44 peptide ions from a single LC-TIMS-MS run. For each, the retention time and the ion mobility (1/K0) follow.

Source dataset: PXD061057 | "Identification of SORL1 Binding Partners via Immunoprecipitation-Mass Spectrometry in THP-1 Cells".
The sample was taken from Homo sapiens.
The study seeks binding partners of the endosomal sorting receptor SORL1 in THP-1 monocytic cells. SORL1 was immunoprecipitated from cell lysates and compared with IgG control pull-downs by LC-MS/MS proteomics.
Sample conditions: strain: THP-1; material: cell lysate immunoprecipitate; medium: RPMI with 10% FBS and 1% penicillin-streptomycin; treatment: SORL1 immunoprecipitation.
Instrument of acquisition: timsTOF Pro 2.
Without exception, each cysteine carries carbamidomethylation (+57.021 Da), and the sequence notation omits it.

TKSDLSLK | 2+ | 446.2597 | 7.4 min | 0.801
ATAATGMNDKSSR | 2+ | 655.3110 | 5.1 min | 0.973
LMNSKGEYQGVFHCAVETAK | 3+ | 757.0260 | 18.8 min | 1.011
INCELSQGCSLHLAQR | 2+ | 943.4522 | 17.5 min | 1.174
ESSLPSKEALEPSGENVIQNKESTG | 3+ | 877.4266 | 18.3 min | 0.952
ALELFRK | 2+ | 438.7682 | 16.0 min | 0.794
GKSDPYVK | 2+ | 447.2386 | 2.8 min | 0.792
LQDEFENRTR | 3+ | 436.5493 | 9.1 min | 0.738
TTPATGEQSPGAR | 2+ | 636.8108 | 6.5 min | 0.886
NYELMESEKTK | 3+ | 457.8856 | 11.3 min | 0.773
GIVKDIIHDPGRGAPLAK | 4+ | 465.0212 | 17.9 min | 0.849
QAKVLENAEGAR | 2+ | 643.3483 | 8.1 min | 0.964
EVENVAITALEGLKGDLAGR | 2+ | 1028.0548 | 36.8 min | 1.311
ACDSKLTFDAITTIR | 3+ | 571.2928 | 25.8 min | 0.823
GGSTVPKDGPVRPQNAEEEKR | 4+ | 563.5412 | 7.7 min | 0.842
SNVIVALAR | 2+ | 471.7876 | 20.3 min | 0.830
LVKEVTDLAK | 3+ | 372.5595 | 14.2 min | 0.746
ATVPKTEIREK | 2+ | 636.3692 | 7.1 min | 0.944
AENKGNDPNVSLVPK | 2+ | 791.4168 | 13.1 min | 1.026
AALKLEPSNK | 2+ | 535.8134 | 9.6 min | 0.857
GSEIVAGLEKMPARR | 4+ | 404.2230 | 16.9 min | 0.742
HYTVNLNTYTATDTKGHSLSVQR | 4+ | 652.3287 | 17.8 min | 0.903
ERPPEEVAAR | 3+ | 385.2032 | 7.3 min | 0.706
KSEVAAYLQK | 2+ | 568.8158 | 11.5 min | 0.891
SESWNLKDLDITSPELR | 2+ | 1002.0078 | 31.0 min | 1.178
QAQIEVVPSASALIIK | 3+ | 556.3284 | 31.6 min | 0.862
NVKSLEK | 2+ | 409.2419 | 1.6 min | 0.754
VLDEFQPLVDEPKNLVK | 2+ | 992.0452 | 29.9 min | 1.199
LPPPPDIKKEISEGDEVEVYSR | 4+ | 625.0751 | 24.6 min | 0.868
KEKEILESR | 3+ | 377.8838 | 6.2 min | 0.746
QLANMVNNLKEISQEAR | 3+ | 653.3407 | 27.0 min | 0.896
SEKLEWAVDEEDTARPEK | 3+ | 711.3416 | 16.7 min | 0.937
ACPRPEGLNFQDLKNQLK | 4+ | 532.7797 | 24.2 min | 0.860
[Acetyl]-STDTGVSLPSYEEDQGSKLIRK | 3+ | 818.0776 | 22.7 min | 0.950
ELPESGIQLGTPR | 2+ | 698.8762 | 21.6 min | 0.964
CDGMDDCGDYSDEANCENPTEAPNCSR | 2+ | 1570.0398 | 14.5 min | 1.338
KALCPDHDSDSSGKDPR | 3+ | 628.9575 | 5.8 min | 0.872
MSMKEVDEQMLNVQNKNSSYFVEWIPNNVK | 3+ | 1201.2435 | 35.4 min | 1.138
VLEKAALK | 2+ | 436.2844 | 8.1 min | 0.813
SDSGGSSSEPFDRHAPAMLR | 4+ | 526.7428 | 16.0 min | 0.828
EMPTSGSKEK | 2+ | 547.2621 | 2.1 min | 0.865
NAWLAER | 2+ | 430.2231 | 14.2 min | 0.760
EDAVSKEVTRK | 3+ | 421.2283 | 6.3 min | 0.711
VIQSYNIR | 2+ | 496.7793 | 12.9 min | 0.829